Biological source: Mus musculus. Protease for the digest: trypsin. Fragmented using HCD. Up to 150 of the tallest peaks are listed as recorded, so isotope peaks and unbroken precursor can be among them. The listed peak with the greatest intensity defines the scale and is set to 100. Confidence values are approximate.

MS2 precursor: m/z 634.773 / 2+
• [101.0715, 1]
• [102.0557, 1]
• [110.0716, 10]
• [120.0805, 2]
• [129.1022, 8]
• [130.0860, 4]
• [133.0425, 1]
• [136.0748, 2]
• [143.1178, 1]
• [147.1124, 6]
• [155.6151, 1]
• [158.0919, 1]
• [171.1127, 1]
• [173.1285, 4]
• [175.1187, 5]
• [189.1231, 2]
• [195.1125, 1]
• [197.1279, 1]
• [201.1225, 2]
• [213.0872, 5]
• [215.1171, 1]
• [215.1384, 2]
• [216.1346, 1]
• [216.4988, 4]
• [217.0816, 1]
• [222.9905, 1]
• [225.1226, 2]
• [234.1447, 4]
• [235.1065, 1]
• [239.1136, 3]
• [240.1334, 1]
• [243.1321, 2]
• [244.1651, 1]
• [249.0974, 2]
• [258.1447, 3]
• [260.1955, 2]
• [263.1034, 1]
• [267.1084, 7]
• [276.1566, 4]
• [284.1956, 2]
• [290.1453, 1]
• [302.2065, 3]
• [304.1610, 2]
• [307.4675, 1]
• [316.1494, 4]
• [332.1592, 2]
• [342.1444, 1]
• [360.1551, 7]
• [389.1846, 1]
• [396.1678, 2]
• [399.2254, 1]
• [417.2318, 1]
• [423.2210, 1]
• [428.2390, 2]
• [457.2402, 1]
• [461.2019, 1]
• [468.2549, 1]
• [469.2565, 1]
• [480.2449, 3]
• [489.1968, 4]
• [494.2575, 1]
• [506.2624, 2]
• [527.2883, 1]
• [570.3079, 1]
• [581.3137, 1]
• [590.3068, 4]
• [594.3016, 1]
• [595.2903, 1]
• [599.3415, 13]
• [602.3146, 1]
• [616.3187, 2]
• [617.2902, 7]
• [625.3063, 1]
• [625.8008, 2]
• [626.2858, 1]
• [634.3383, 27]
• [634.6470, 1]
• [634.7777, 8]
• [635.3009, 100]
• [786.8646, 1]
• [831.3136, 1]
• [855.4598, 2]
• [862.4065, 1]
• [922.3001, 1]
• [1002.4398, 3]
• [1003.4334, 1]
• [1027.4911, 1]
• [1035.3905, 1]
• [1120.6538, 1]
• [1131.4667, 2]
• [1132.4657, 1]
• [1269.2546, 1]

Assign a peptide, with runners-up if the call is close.
HEFC(cam)TSC(cam)ISK [secure]

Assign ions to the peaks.
imm H	110.0716
y1-H2O	129.1022
b2	267.1084
y1	147.1124
y2	234.1447
y1-NH3	130.0860
y8	1002.4398
a2	239.1136
imm F	120.0805
b2-H2O	249.0974
b3-H2O	396.1678
y9	1131.4667
y2-H2O	216.1346
imm C(cam)	133.0425
y9 isotope	1132.4657
y5	594.3016
b8	1035.3905
imm E	102.0557
b7	922.3001

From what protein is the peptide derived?
E3 ubiquitin-protein ligase DTX3L (Dtx3l, Q3UIR3), residues 587 to 596.

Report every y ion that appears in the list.
y1, y2, y5, y8 and y9.